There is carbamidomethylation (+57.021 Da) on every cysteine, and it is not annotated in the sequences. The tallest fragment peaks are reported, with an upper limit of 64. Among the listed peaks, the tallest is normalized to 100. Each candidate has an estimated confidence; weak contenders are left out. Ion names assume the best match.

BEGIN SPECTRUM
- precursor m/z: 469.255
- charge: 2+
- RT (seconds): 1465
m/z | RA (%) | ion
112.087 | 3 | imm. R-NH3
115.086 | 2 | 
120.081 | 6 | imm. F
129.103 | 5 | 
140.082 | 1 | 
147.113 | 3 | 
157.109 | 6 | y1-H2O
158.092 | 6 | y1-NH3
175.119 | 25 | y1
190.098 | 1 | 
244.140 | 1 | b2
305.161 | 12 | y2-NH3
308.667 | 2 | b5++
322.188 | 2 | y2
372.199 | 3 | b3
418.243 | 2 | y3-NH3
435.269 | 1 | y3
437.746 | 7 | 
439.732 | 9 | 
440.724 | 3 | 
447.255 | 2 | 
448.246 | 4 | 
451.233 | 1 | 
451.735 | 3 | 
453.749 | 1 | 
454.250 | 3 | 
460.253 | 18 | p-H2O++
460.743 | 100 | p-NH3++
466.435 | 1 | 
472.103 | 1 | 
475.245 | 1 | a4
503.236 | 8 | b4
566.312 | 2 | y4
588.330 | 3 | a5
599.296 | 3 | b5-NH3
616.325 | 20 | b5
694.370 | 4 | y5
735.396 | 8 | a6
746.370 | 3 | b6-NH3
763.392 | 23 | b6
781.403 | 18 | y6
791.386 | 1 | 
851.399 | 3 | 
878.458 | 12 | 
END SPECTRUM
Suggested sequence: RSQMLFR (prob. 99%)
Elemental formula: C40H68N14O10S
Calculated monoisotopic mass: 936.4964 Da
Matched intensity: 82%
Bond coverage: 6 of 6
Precursor neutral mass: 936.495 Da

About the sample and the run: Conditions of this sample: run type: standard. Method used for fragmentation: HCD. Material: synthetic peptides.